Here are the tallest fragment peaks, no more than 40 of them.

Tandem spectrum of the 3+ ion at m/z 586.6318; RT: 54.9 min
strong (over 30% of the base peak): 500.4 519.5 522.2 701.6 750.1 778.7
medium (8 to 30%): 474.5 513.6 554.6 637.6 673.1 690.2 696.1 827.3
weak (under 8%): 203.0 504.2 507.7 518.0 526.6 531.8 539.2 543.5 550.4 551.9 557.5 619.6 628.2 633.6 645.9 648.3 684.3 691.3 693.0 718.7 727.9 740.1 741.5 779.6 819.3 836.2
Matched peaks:
m/z 819.3: y6
m/z 474.5: y7 2+ +K
m/z 637.6: y10 2+ +NLV
m/z 673.1: y11 2+ +A
m/z 701.6: y12 2+ +G
m/z 750.1: y13 2+ +P
m/z 500.4: y13 3+
m/z 778.7: y14 2+ +G
m/z 519.5: y14 3+
m/z 836.2: y15 2+ +D
m/z 203.0: b2 +SD
m/z 513.6: y14-H2O 3+ or y14-NH3 3+
m/z 827.3: y15-H2O 2+ or y15-NH3 2+
Best hit: SDGPGANLVKKDWKNE, probability 99%
Formula: C76H120N22O26; Precursor error: -0.5 ppm; Share of listed intensity explained: 63%; Cleavages seen: 8 of 15; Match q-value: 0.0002; Precursor neutral mass: 1756.874 Da

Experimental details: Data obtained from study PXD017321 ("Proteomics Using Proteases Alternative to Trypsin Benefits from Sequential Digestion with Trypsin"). Source species: Schizosaccharomyces pombe OY26. The sample: strain: oy26; material: whole cell lysate; extract: in-gel digest with GluC. Proteolysis: Glu-C. Acquisition: CID on LTQ Orbitrap Elite. Fragment masses are of low resolution, good to about 0.5 m/z.